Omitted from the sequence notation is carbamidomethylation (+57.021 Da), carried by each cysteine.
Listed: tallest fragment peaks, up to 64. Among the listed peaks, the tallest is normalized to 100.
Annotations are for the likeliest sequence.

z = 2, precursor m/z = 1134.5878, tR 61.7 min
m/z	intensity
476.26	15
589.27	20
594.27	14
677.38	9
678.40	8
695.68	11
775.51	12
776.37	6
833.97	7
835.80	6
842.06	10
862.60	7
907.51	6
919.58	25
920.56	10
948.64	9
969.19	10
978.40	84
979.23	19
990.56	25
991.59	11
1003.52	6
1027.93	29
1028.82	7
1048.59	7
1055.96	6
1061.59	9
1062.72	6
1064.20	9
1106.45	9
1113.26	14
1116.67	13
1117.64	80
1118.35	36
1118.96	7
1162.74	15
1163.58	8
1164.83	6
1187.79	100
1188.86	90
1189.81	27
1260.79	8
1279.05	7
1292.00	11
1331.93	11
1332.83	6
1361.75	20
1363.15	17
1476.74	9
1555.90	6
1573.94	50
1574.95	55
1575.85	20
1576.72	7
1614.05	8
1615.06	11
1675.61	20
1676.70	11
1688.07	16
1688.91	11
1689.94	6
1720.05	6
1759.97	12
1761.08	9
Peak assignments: 978.40 is y19++ or b10 | 1574.95 is y15 isotope | 1573.94 is y15 | 1027.93 is y20++ | 990.56 is y9 | 919.58 is y8 | 1361.75 is y13 | 589.27 is y4 | 1688.07 is y16 | 476.26 is y3 | 1162.74 is y11 | 775.51 is y6 or b8-NH3 | 695.68 is b7 | 1688.91 is y16 isotope | 991.59 is y9 isotope | 920.56 is y8 isotope | 969.19 is y19-H2O++ | 677.38 is b7-H2O | 1106.45 is b11 | 1061.59 is y10 | 1476.74 is y14 | 1163.58 is y11 isotope | 1260.79 is b13-H2O | 862.60 is y7 | 1555.90 is y15-H2O | 907.51 is b9 | 1062.72 is y10 isotope
Sequence: LTVPVANPDAQTAAGSSVLWDR [confident]
Modifications: none | Chemical formula: C99H158N28O33 | Explained intensity: 43% | Backbone bonds with an ion: 12 of 21 | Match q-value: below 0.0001

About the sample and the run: Organism(s): Cutibacterium granulosum DSM 20700. The proteins had been digested by trypsin. Fragment spectra were generated by CID and measured on Orbitrap Fusion Lumos. Low-resolution MS/MS; allow 0.5 m/z on fragment masses.